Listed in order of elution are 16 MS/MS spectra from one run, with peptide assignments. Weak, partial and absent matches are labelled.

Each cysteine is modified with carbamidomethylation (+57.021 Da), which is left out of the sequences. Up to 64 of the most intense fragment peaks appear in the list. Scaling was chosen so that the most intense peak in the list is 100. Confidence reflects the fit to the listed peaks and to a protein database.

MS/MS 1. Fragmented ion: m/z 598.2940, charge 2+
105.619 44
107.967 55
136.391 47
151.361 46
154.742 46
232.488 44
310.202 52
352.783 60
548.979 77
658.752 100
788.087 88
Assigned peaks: no assignments
Potential peptides: unidentified

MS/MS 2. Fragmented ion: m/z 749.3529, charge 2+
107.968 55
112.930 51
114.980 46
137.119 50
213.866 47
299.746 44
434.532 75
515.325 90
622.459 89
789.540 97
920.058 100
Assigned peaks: no assignments
Potential peptides: unknown

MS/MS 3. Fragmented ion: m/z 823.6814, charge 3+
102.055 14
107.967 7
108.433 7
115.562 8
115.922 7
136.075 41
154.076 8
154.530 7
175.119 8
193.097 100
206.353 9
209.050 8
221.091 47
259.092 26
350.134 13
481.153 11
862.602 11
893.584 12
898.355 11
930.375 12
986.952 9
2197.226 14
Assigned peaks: no assignments
Potential peptides: unidentified

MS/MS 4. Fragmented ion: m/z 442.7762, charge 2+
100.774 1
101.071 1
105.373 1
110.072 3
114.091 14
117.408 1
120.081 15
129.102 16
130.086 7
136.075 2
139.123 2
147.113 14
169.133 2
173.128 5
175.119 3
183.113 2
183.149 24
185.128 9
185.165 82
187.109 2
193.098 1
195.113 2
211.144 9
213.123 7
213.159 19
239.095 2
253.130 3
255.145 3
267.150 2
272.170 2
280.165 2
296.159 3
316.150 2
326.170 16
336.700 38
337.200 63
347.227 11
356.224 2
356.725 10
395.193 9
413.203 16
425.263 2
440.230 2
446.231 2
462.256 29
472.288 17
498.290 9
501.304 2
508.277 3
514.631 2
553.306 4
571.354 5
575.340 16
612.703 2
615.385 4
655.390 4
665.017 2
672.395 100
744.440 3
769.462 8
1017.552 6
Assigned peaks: y1-18 at 129.102, y1-17 at 130.086, y1 at 147.113, internal LP-28 at 183.149, a2 at 185.165, internal LP at 211.144, b2 at 213.159, internal IDS at 316.150, internal PID at 326.170, y6^2+ at 336.700, y3 at 347.227, internal PIDS at 413.203, y4 at 462.256, y5 at 575.340, y6 at 672.395
Potential peptides: {"VLPIDSLK": "85%", "anything else": "15%"}
Precursor mass error: -0.0 ppm

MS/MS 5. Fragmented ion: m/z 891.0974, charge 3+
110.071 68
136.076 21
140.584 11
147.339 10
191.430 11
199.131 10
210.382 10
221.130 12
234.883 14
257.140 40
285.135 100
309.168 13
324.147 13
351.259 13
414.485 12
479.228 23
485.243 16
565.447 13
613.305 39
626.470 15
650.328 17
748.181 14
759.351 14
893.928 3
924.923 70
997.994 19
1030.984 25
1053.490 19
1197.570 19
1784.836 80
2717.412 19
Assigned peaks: immonium H at 110.071, immonium Y at 136.076, a2 at 257.140, b2 at 285.135, b4 at 485.243, b5 at 613.305, y6 at 650.328, y16^2+ at 924.923, y11 at 1197.570, y16-64 at 1784.836
Potential peptides: {"HFTVQPIPCEQHGYVLDLGSM(+15.99)AR": "90%"}
Precursor mass error: +0.8 ppm

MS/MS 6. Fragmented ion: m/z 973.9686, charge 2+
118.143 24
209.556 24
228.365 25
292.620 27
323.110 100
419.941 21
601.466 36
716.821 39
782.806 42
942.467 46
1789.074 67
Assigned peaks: no assignments
Potential peptides: no reliable match

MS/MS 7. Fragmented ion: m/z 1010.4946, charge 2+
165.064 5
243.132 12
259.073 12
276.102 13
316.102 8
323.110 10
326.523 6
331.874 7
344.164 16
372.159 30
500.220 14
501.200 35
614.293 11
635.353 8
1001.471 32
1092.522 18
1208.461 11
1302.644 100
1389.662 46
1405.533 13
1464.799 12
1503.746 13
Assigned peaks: internal LE at 243.132, b2-17 at 259.073, b2 at 276.102, b3-17 at 372.159, b4-18 at 500.220, b4-17 at 501.200, b5-17 at 614.293, precursor-18^2+ at 1001.471, y8 at 1092.522, y10 at 1302.644, y11 at 1389.662
Potential peptides: {"QM(+15.99)LELSPIYQYQTFSR": "90%"}
Precursor mass error: -1.2 ppm

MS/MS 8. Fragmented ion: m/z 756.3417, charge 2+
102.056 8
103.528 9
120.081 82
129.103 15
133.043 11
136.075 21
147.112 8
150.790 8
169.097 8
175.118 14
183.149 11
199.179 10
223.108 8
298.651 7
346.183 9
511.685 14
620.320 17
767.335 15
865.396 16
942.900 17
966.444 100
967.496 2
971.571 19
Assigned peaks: no assignments
Potential peptides: unknown

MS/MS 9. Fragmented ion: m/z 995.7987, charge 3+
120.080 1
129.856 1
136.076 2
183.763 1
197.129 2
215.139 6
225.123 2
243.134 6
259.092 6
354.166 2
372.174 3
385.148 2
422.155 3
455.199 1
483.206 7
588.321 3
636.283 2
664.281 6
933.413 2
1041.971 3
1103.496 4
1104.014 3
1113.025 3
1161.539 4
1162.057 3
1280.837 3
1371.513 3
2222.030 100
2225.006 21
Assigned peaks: immonium F at 120.080, immonium Y at 136.076, a2 at 215.139, b2-18 at 225.123, b2 at 243.134, b3-18 at 354.166, b3 at 372.174, internal EEY at 422.155, b4-18 at 483.206, y4 at 588.321, a5 at 636.283, b5 at 664.281, y15^2+ at 933.413, y18-17^2+ at 1103.496, y19^2+ at 1161.539
Potential peptides: {"ELEEYVPFLENCDCSGKVEVWLNR": "60%", "anything else": "40%"}

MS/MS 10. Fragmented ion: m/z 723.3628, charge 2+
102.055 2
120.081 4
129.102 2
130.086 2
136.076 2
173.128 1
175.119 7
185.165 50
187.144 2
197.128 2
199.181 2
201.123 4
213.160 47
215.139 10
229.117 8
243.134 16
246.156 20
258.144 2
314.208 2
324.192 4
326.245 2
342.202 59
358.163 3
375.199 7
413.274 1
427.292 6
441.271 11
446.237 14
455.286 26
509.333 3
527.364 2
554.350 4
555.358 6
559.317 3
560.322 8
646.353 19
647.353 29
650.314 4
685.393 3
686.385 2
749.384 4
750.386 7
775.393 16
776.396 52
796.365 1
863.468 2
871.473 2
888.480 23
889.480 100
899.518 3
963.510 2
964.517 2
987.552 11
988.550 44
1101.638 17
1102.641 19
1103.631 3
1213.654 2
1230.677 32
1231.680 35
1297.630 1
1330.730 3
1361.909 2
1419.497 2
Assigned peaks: no assignments
Potential peptides: none found

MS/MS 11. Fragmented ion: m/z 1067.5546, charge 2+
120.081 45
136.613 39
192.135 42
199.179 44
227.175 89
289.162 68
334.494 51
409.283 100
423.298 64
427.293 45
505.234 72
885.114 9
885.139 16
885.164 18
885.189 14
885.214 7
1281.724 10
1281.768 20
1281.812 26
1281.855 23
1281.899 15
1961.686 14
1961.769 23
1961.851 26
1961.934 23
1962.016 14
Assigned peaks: immonium F at 120.081, a2 at 199.179, b2 at 227.175, y2 at 289.162, b4-18 at 409.283, b4 at 427.293, y4 at 505.234
Potential peptides: {"LIVTILADFCNAQAVTDNR": "60%", "anything else": "40%"}

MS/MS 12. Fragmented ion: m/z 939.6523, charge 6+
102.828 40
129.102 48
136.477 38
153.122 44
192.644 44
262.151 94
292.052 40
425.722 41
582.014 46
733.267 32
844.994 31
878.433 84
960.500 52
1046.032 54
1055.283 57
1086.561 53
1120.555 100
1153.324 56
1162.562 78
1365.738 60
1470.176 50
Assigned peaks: no assignments
Potential peptides: not identified

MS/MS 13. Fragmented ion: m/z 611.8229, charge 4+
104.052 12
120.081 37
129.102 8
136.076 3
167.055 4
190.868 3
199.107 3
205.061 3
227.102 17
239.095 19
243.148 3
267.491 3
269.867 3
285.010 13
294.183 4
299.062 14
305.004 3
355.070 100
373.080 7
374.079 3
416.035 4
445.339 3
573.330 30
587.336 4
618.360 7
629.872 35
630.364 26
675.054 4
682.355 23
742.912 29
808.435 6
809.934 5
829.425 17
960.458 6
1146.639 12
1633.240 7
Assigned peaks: immonium M at 104.052, immonium F at 120.081, y1-18 at 129.102, internal PE-28 at 199.107, internal PE at 227.102, b2 at 243.148, y2 at 294.183, b10^2+ at 573.330, b5-18 at 587.336, y6-64 at 618.360, b11^2+ at 629.872, y6 at 682.355, b13^2+ at 742.912, b14^2+ at 808.435, y7 at 829.425, y8 at 960.458
Potential peptides: {"NKKPHLNVVDLPEMFLM(+15.99)GAFK": "90%"}
Precursor mass error: -5.4 ppm

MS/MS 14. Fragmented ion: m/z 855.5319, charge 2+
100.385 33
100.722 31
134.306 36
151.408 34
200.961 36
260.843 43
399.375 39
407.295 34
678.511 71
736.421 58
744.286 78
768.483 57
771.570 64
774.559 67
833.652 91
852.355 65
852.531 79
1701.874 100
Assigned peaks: no assignments
Potential peptides: none found

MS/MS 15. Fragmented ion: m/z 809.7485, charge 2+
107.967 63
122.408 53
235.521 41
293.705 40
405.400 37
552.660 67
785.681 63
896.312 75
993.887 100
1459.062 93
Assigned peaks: no assignments
Potential peptides: none found

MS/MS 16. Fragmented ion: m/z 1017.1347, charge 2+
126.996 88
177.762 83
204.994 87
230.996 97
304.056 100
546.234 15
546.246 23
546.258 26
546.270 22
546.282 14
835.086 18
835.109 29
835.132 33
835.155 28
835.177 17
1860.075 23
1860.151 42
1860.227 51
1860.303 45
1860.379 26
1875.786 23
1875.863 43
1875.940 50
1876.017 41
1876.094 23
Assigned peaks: no assignments
Potential peptides: unassigned

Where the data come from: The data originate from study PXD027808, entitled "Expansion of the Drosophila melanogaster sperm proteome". This one is from Drosophila melanogaster. Sample details: strain: w1118; material: sperm from seminal vesicles; time: 7 days old; medium: cornmeal medium. Proteins were proteolysed with trypsin. The measurements were made on Q Exactive.